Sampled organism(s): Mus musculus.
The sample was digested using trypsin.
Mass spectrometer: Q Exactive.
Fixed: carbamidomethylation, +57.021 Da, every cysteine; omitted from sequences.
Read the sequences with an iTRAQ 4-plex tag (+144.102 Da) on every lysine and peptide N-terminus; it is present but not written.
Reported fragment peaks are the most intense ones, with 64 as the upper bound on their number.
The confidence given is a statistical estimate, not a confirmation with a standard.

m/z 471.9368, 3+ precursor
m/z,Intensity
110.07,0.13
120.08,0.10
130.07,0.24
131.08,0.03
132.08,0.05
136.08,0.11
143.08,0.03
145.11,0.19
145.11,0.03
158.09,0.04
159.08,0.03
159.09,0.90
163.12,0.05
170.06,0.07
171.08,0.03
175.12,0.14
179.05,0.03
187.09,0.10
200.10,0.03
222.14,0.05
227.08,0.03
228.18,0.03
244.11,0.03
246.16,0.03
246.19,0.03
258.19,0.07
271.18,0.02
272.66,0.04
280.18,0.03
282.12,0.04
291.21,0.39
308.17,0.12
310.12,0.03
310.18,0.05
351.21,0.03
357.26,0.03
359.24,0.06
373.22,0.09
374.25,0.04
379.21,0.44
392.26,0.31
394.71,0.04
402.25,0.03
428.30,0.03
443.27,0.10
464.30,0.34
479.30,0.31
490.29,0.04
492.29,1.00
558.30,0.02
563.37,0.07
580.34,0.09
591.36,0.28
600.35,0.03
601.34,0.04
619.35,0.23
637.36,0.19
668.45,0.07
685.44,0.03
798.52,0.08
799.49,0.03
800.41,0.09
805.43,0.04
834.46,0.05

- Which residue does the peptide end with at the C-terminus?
  Lysine (K).

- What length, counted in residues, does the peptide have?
  Residue count: 10.

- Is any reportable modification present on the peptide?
  No, there is none to report.

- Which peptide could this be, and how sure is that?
    YALVWGTSTK (99%)

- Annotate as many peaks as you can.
  y(1) (291.21) | y(2) (392.26) | y(3) (479.30) | y(4) (580.34) | y(5) (637.36) | b(1) (308.17) | b(2) (379.21) | b(3) (492.29) | b(4) (591.36) | b(6) (834.46) | y(2)-18 (374.25) | y(5)-18 (619.35) | y(5)-18(2+) (310.18) | y(6)-18 (805.43) | a(1) (280.18) | a(2) (351.21) | a(3) (464.30) | a(4) (563.37) | int GT-28 (131.08) | int GT (159.08) | int WG (244.11) | immonium Y (136.08) | immonium W (159.09) | intact tag (145.11)

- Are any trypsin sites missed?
  It has none.